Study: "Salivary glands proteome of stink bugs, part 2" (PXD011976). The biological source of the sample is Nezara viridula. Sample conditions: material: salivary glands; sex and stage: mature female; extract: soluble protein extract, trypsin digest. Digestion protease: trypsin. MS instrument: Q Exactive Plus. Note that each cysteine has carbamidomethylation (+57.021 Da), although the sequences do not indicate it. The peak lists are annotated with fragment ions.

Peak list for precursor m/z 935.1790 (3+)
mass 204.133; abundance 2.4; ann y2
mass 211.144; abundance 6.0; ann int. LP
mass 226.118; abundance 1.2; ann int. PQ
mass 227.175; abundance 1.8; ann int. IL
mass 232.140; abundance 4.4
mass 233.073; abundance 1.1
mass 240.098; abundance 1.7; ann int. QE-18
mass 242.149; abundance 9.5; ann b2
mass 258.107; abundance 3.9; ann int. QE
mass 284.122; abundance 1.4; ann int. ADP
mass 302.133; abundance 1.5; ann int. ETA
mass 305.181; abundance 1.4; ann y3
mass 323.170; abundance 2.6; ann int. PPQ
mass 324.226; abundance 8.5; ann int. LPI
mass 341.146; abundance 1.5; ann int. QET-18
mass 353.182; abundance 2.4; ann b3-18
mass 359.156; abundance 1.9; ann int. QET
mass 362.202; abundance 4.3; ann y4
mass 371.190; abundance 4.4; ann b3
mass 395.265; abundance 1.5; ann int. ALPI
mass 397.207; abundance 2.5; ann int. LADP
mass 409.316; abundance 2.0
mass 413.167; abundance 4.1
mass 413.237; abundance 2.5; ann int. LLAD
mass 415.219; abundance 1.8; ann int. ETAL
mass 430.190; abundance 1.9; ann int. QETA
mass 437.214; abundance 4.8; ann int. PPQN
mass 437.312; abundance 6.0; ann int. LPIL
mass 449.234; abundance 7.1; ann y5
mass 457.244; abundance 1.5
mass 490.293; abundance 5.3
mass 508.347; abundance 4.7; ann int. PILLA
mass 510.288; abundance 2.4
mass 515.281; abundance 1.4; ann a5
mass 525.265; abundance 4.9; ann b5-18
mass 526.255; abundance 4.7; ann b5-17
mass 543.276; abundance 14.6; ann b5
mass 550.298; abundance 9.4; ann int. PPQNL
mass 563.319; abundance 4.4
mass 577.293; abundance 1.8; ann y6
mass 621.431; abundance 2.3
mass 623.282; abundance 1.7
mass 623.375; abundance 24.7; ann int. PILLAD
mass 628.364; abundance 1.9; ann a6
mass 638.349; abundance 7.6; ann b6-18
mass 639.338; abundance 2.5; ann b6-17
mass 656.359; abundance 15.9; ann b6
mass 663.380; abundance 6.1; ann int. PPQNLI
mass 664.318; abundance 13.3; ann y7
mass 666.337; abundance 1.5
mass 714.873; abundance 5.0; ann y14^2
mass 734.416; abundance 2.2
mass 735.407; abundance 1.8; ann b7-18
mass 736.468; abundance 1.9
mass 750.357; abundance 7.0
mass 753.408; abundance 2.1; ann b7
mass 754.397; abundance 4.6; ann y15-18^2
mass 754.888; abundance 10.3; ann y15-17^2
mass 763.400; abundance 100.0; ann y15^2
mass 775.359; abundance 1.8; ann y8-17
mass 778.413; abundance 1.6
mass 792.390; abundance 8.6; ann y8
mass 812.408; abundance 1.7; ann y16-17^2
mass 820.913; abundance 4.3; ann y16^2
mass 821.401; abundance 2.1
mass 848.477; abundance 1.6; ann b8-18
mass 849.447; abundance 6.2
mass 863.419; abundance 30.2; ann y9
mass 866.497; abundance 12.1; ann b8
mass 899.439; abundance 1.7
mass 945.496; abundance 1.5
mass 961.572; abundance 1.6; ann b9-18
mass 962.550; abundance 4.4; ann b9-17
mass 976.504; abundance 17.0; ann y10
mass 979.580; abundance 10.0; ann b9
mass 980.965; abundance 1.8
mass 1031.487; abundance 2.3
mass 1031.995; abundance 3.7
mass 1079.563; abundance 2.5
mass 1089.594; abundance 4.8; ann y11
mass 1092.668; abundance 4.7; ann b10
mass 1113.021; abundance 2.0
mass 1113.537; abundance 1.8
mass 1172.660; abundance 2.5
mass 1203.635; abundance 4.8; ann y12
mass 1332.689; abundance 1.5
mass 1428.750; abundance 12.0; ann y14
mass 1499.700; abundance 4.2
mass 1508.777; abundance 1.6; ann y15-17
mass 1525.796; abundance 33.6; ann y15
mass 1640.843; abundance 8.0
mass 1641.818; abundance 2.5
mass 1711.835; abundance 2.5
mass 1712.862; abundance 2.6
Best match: IQETALPILLADPPQNLIAQSQSGTGK
Certainty: 99%
PTMs: none
Monoisotopic mass: 2802.5127 Da
Mass error: +0.9 ppm
Explained intensity: 84%
Bond coverage: 22 of 26
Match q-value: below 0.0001
Measured neutral mass: 2802.515 Da